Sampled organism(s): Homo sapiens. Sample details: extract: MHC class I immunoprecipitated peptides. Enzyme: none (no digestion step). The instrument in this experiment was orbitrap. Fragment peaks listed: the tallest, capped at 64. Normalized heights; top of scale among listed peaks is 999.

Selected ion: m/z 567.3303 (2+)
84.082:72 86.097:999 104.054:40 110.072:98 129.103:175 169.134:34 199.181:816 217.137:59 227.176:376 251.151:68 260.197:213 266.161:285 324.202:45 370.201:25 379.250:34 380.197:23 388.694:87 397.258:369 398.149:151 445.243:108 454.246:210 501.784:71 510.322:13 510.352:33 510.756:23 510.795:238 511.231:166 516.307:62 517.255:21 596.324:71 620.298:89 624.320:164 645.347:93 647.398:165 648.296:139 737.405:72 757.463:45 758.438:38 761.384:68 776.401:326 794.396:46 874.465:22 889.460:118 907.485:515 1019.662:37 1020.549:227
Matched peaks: 260.20 (y2), 397.26 (y3), 647.40 (y5), 324.20 (y5++), 907.49 (y7), 454.25 (y7++), 227.18 (b2), 624.32 (b5), 737.41 (b6), 874.47 (b7), 501.78 (b8++), 758.44 (y6-H2O), 445.24 (y7-H2O++), 199.18 (a2), 596.32 (a5), 251.15 (internal HI), 266.16 (internal HK), 380.20 (internal EHI), 398.15 (internal MEH), 511.23 (internal LMEH), 516.31 (internal HIHK), 517.26 (internal EHIH), 84.08 (K-NH3 immonium), 86.10 (L/I immonium), 104.05 (M immonium), 110.07 (H immonium)
Putative peptide: ILMEHIHKL (99%)
PTMs: none; Chemical formula: C52H88N14O12S; Calculated monoisotopic mass: 1132.6427 Da; Error: +3.0 ppm; Matched intensity: 73%; Order not shown by the fragments: M3-E4